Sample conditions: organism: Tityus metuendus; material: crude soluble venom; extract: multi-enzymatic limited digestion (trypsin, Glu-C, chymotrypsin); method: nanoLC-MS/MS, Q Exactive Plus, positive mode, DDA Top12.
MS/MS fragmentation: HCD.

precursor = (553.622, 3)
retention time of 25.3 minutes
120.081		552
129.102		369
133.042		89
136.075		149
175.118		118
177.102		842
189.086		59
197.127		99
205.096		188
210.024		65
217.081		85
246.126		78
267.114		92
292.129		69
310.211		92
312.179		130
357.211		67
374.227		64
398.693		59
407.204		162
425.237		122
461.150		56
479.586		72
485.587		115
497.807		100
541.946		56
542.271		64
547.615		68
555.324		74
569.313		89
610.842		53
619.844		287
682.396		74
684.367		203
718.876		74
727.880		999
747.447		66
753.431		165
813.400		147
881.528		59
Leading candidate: GFSEEDLKAIKEHR (confident, 99%)
Theoretical neutral mass: 1657.8424 Da
Marked peaks:
120.081		552 <immonium F>
129.102		369 <?>
133.042		89 <?>
136.075		149 <?>
175.118		118 <y1+>
177.102		842 <a2+>
189.086		59 <int SE-CO>
197.127		99 <?>
205.096		188 <b2+>
210.024		65 <?>
217.081		85 <int SE>
246.126		78 <?>
267.114		92 <?>
292.129		69 <b3+>
310.211		92 <?>
312.179		130 <y2+>
357.211		67 <int DLK>
374.227		64 <?>
398.693		59 <?>
407.204		162 <?>
425.237		122 <?>
461.150		56 <int SEED>
479.586		72 <?>
485.587		115 <y12+++>
497.807		100 <y8++>
541.946		56 <?>
542.271		64 <?>
547.615		68 <precursor-H2O+++>
555.324		74 <y9++>
569.313		89 <y4+>
610.842		53 <y10-H2O++>
619.844		287 <y10++>
682.396		74 <y5+>
684.367		203 <y11++>
718.876		74 <y12-H2O++>
727.880		999 <y12++>
747.447		66 <?>
753.431		165 <y6+>
813.400		147 <?>
881.528		59 <y7+>